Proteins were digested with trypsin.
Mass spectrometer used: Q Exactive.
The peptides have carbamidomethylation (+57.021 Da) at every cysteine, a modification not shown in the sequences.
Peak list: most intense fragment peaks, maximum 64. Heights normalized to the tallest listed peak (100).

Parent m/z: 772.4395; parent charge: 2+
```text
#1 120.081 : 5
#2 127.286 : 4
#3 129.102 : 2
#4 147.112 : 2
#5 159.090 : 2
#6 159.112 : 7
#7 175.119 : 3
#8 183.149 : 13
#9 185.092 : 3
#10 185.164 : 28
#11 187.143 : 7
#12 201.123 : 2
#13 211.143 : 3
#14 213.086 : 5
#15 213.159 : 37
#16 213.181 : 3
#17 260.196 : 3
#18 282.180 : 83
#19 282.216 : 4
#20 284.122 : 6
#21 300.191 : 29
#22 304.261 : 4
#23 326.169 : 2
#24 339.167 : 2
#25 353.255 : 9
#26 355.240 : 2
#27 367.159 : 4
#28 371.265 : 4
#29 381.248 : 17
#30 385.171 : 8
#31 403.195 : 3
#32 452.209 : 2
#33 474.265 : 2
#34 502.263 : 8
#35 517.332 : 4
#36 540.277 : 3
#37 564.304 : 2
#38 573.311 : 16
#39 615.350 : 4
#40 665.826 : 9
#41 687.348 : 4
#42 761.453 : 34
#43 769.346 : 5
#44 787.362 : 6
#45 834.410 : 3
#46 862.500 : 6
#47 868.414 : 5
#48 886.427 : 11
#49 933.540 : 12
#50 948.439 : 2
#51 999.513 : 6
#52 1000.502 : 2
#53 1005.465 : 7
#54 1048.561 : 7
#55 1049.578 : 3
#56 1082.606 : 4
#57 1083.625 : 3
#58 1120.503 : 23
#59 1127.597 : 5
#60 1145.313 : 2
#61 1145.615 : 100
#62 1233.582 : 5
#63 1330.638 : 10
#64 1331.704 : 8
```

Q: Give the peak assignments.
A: y1 +K at 147.112; y2 +I at 260.196; y5 +SAV at 517.332; y7 +PF at 761.453; y8 +T at 862.500; y9 +A at 933.540; y10 +D at 1048.561; y11 +P at 1145.615; y11^2+ at 573.311; y13 +SV at 1331.704; b2 +VL at 213.159; b3 +S at 300.191; y1-H2O at 129.102; y11-H2O at 1127.597; y11-H2O^2+ at 564.304; b3-H2O at 282.180; b4-H2O at 381.248; a2 at 185.164; internal-PD-CO at 185.092; internal-LS at 201.123; internal-PD at 213.086; internal-PDA at 284.122; internal-PDAT at 385.171; internal-PFSA at 403.195; internal-PFSAV at 502.263; internal-PFSAVI at 615.350; imm(F) at 120.081

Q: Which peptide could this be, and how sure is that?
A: VLSVPDATPFSAVIK (0.99)

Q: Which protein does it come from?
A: Ubiquitin-fold modifier 1 (TGGT1_311110, A0A125YFZ1), residues 24 to 38.

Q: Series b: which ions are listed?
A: b2 and b3.

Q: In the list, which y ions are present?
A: y1, y2, y5, y7, y8, y9, y10, y11 and y13.